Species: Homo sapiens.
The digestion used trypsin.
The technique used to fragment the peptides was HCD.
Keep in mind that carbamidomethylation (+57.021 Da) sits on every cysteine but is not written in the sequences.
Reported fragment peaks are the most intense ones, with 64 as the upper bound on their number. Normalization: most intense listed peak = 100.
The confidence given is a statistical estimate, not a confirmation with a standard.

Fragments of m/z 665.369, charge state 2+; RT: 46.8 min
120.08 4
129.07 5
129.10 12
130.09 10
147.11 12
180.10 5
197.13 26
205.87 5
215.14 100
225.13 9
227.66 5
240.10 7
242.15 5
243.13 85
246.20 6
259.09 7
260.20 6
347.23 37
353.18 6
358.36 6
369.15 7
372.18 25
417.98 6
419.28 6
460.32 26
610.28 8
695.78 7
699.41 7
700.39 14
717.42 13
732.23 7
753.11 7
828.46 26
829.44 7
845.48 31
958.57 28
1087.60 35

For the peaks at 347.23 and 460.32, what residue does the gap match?
Spacing 113.09 -> leucine or isoleucine (L/I), residue mass 113.08.

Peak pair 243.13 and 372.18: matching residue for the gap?
The match is glutamate (E): gap 129.05, residue mass 129.04.

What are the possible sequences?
{"LEELQQELSLK": "very strong"}

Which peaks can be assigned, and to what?
y(1)-H2O 129.10
y(1)-NH3 130.09
y(1) 147.11
a(2) 215.14
b(2)-H2O 225.13
internal LQ 242.15
b(2) 243.13
internal EE 259.09
y(2) 260.20
y(3) 347.23
b(3) 372.18
y(4) 460.32
y(6)-H2O 699.41
y(6)-NH3 700.39
y(6) 717.42
y(7)-NH3 828.46
y(7) 845.48
y(8) 958.57
y(9) 1087.60

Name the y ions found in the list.
y1, y2, y3, y4, y6, y7, y8 and y9.